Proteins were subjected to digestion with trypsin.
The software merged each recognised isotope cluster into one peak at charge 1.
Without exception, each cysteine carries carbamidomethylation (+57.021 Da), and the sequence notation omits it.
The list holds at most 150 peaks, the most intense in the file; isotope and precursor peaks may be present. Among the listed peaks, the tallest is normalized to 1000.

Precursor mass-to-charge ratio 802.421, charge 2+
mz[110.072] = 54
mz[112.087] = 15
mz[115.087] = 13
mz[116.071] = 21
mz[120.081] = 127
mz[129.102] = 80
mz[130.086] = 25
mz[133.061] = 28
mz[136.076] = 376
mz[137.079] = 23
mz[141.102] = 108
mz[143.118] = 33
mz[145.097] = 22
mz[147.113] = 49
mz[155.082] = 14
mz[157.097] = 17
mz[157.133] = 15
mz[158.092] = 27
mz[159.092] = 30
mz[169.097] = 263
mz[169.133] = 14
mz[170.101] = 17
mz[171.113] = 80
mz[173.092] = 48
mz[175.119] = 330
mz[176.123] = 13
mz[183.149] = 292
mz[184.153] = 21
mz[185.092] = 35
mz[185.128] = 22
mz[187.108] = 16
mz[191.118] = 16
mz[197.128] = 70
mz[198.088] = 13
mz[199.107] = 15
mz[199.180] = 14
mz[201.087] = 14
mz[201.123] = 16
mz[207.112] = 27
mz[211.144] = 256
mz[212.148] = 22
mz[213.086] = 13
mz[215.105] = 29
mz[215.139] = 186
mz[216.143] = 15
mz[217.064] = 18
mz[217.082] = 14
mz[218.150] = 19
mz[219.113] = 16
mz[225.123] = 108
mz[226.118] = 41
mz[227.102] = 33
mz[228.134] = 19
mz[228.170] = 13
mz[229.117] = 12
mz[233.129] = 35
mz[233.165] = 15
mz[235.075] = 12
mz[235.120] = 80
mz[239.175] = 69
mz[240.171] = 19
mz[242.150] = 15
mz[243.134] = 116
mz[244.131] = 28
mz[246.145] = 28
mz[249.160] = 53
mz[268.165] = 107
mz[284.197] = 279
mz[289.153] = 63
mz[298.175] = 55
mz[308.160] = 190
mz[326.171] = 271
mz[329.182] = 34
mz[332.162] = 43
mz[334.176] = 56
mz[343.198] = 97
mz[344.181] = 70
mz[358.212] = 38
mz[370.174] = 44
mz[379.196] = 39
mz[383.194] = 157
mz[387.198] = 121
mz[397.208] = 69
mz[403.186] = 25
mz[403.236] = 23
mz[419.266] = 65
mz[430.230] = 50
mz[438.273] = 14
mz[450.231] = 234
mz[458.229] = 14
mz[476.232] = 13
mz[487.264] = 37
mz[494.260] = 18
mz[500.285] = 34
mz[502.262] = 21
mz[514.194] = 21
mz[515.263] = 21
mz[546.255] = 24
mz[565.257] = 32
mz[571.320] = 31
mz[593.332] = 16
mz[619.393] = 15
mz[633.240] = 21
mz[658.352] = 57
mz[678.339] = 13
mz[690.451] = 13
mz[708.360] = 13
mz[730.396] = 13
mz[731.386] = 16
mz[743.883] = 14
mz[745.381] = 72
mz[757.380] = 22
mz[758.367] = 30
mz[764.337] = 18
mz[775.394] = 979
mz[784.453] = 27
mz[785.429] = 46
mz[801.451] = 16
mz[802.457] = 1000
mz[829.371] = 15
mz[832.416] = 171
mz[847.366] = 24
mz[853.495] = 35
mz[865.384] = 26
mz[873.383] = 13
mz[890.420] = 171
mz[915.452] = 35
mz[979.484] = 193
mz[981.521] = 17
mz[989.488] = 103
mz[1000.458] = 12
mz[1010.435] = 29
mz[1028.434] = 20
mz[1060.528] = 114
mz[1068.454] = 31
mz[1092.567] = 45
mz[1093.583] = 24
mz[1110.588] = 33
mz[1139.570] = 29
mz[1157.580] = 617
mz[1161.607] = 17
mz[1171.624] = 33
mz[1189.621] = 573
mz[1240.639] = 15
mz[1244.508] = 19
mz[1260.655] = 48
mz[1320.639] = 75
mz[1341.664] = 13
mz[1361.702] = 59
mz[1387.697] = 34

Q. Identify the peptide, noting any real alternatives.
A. ELTAPLFSSSALPDR
Reliability: confident
Also possible: none in contention

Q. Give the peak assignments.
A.
175.119 y(1)
387.198 y(3)
500.285 y(4)
571.320 y(5)
658.352 y(6)
745.381 y(7)
832.416 y(8)
979.484 y(9)
1092.567 y(10)
1189.621 y(11)
1260.655 y(12)
1361.702 y(13)
243.134 b(2)
344.181 b(3)
158.092 y(1)-NH3
370.174 y(3)-NH3
225.123 b(2)-H2O
326.171 b(3)-H2O
397.208 b(4)-H2O
494.260 b(5)-H2O
215.139 a(2)
358.212 PLF internal
112.087 immonium R-NH3
120.081 immonium F
176.123 y(1) isotope
216.143 a(2) isotope